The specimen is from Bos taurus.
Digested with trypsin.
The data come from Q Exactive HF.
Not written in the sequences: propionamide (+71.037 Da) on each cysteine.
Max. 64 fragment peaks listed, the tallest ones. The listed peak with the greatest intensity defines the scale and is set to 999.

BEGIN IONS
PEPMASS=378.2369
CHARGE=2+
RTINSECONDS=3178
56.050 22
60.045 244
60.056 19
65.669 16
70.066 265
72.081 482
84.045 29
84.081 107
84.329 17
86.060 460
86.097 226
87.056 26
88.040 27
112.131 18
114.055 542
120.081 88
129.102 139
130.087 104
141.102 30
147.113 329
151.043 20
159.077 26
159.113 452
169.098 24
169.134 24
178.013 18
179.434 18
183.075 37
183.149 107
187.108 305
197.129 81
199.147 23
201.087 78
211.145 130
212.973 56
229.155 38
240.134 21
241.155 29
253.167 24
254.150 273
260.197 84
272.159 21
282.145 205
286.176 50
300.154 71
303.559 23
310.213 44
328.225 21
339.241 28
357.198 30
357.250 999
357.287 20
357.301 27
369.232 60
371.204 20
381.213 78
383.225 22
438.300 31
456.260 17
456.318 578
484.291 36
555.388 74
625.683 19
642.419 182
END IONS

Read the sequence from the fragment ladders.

With m/z 378.2369 and charge 2+, the precursor has a neutral mass of 754.459 Da.

y series read C-terminus first; origin at water plus a proton (19.018):
y1 147.113: +128.095 = K
y2 260.197: +113.084 = L/I
y3 357.250: +97.053 = P
y4 456.318: +99.068 = V
y5 555.388: +99.070 = V
y6 642.419: +87.031 = S
End of the y ladder to MH+: 113.05 = A with the terminal +42.01

In the b series, reading runs from the N-terminus and begins at a proton (1.007):
b1 114.055: +113.048 = A with the terminal +42.01
b2 201.087: +87.032 = S
b3 300.154: +99.067 = V

The matched sequence, [Acetyl]-ASVVPLK, has a theoretical mass of 754.459 Da. Note that the steps do not separate L from I.

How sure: 99%
Ions assigned:
m/z 60.045: imm. S
m/z 70.066: imm. P
m/z 72.081: imm. V
m/z 84.081: imm. K-17
m/z 86.060: a1
m/z 86.097: imm. L/I
m/z 114.055: b1
m/z 129.102: y1-18
m/z 130.087: y1-17
m/z 147.113: y1
m/z 159.113: int(SV-28)
m/z 169.098: int(SV-18)
m/z 169.134: int(VP-28)
m/z 183.075: b2-18
m/z 183.149: int(PL-28)
m/z 187.108: int(SV)
m/z 197.129: int(VP)
m/z 201.087: b2
m/z 211.145: int(PL)
m/z 260.197: y2
m/z 272.159: a3
m/z 282.145: b3-18
m/z 286.176: int(SVV)
m/z 300.154: b3
m/z 310.213: int(VPL)
m/z 339.241: y3-18
m/z 357.250: y3
m/z 369.232: precursor-18^2+
m/z 381.213: b4-18
m/z 456.318: y4
m/z 555.388: y5
m/z 642.419: y6